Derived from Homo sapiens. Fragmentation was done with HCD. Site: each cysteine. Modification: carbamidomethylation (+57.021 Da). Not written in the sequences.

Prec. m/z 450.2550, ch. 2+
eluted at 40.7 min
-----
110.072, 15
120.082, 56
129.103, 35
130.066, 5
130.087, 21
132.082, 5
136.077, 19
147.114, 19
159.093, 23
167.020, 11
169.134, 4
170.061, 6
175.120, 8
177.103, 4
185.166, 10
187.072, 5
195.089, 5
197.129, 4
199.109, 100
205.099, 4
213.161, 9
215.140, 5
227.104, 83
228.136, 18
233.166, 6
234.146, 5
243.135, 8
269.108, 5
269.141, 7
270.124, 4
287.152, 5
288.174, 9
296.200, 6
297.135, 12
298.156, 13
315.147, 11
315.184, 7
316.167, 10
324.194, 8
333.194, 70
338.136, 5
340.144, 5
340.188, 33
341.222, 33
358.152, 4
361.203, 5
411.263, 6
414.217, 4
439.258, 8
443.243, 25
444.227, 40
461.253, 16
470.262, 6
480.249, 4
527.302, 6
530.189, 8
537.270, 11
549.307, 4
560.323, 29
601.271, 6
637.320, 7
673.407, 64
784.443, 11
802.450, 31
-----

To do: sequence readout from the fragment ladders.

From precursor m/z 450.2550 and charge 2+, the neutral mass comes to 898.495 Da.

y series, read from the C-terminus, beginning at water plus a proton (19.018):
y1 147.114: +128.096 = K
y2 333.194: +186.080 = W
y3 461.253: +128.059 = Q
y4 560.323: +99.070 = V
y5 673.407: +113.084 = L/I
y6 802.450: +129.043 = E
Last y ion to MH+: 97.05 = P

b series, read from the N-terminus, starting from a proton (1.007):
b2 227.104: +226.097 = a gap that may be E + P (this step gives no order)
b3 340.188: +113.084 = L/I
b4 439.258: +99.070 = V
Delta mass, final b ion to full peptide (MH+ minus water): 442.23 = a gap (residues unknown)

The match is PELVQWK (calculated mass 898.491 Da). Telling L from I takes more than these masses.

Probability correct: 0.99
Fragment ions: 129.103 y1-H2O | 130.087 y1-NH3 | 147.114 y1 | 159.093 imm(W) | 185.166 internal LV-CO | 199.109 a2 | 213.161 internal LV | 215.140 internal EL-CO | 227.104 b2 | 228.136 internal VQ | 243.135 internal EL | 287.152 internal QW-CO | 315.147 internal QW | 315.184 y2-H2O | 316.167 y2-NH3 | 333.194 y2 | 340.188 b3 | 341.222 internal LVQ | 411.263 a4 | 414.217 internal VQW | 439.258 b4 | 443.243 y3-H2O | 444.227 y3-NH3 | 461.253 y3 | 470.262 internal ELVQ | 527.302 internal LVQW | 549.307 b5-H2O | 560.323 y4 | 673.407 y5 | 784.443 y6-H2O | 802.450 y6